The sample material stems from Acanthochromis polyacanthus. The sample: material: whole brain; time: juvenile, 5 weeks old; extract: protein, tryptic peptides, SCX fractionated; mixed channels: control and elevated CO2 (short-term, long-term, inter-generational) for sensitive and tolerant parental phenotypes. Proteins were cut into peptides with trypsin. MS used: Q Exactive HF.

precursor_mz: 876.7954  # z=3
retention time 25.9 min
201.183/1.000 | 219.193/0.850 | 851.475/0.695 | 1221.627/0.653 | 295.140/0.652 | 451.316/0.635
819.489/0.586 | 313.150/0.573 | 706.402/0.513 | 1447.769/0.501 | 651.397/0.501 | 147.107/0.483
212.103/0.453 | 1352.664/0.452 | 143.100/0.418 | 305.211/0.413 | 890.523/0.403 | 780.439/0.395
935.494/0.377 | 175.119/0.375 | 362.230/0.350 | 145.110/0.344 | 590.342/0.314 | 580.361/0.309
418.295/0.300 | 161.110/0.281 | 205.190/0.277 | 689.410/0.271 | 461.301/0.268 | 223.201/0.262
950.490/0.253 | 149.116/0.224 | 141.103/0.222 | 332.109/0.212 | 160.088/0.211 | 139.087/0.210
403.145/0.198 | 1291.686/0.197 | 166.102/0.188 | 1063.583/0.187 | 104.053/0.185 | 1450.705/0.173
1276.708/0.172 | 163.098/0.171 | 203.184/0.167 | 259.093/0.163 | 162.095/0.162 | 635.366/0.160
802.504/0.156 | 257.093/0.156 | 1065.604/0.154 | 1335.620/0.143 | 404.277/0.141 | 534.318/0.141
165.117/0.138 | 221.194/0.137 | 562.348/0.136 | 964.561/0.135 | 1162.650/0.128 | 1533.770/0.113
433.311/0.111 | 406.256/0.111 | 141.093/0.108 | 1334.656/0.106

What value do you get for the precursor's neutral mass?
2627.364 Da. Working: subtract the proton mass 1.00728 from the m/z, then multiply by 3.

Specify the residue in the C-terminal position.
Lysine (K).

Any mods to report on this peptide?
Yes. The peptide carries the following: an iTRAQ 8-plex tag on the N-terminus and an iTRAQ 8-plex tag on K19.

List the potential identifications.
[+304.2054]-TQTAIASEDMPNTLAEAEK[+304.2054] (99%)

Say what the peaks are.
104.053,immonium M
295.140,int PNT-H2O
305.211,tag ion
313.150,int PNT
332.109,int SED
403.145,int ASED
406.256,b1
451.316,y1
534.318,b2
562.348,y2-H2O
580.361,y2
635.366,b3
651.397,y3
706.402,b4
780.439,y4
819.489,b5
851.475,y5
890.523,b6
964.561,y6
1065.604,y7
1221.627,b9
1276.708,y9
1334.656,b10-H2O
1352.664,b10